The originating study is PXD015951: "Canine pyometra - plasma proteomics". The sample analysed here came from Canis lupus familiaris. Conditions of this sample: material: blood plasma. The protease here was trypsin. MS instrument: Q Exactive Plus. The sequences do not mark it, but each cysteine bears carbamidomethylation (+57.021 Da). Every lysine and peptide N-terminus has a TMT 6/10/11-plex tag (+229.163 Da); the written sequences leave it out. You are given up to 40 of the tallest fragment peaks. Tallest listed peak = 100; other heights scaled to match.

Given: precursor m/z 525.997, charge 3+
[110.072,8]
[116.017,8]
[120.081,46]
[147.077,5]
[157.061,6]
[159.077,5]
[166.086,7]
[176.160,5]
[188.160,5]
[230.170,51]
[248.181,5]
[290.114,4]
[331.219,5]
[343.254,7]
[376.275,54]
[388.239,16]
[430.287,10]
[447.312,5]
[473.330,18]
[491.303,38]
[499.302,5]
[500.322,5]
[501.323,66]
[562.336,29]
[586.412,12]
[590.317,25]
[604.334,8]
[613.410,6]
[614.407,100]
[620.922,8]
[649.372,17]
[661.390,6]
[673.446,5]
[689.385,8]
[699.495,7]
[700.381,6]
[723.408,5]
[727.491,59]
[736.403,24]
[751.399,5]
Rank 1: TGLLLLSSADK, confident, 99%
PTMs: only the fixed ones
Molecular formula: C65[13C]8H128N14[15N]2O21
Bonds covered: 10 of 10
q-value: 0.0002
Species: Canis lupus
Order taken from the database: none
Annotation:
[110.072,8] "unassigned"
[116.017,8] "unassigned"
[120.081,46] "unassigned"
[147.077,5] "unassigned"
[157.061,6] "unassigned"
[159.077,5] "internal-SA"
[166.086,7] "unassigned"
[176.160,5] "unassigned"
[188.160,5] "unassigned"
[230.170,51] "tag ion"
[248.181,5] "unassigned"
[290.114,4] "unassigned"
[331.219,5] "b1"
[343.254,7] "unassigned"
[376.275,54] "y1"
[388.239,16] "b2"
[430.287,10] "unassigned"
[447.312,5] "unassigned"
[473.330,18] "a3"
[491.303,38] "y2"
[499.302,5] "unassigned"
[500.322,5] "unassigned"
[501.323,66] "b3"
[562.336,29] "y3"
[586.412,12] "a4"
[590.317,25] "unassigned"
[604.334,8] "unassigned"
[613.410,6] "unassigned"
[614.407,100] "b4"
[620.922,8] "unassigned"
[649.372,17] "y4"
[661.390,6] "unassigned"
[673.446,5] "unassigned"
[689.385,8] "unassigned"
[699.495,7] "a5"
[700.381,6] "unassigned"
[723.408,5] "unassigned"
[727.491,59] "b5"
[736.403,24] "y5"
[751.399,5] "unassigned"